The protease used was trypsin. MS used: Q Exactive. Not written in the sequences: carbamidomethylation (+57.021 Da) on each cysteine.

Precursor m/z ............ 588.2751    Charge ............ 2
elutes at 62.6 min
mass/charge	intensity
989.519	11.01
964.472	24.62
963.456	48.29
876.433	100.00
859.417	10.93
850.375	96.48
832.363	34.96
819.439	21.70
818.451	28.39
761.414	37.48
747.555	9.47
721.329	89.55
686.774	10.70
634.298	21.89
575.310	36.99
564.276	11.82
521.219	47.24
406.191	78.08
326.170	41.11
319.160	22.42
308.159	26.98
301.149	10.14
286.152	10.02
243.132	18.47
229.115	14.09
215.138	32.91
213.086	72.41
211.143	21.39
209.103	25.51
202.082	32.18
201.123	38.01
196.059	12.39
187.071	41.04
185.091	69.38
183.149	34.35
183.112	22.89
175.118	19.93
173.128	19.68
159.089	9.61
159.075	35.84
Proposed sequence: DPLESIDSGDK
Est. probability: 0.99
Elemental formula: C48H78N12O22
Precursor mass error: +0.2 ppm
Intensity explained: 63%
Backbone bonds with an ion: 7 of 10
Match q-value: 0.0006
Order not shown by the fragments: D1-P2, G9-K11
What each peak is: y3 (319.16), y4 (406.19), y5 (521.22), y6 (634.30), y7 (721.33), y8 (850.38), y9 (963.46), b2 (213.09), b3 (326.17), y3-H2O (301.15), y8-H2O (832.36), b3-H2O (308.16), a2 (185.09), internal SI-CO (173.13), internal SI-H2O (183.11), internal PL-CO (183.15), internal SI (201.12), internal PL (211.14), internal LE-CO (215.14), internal LE (243.13)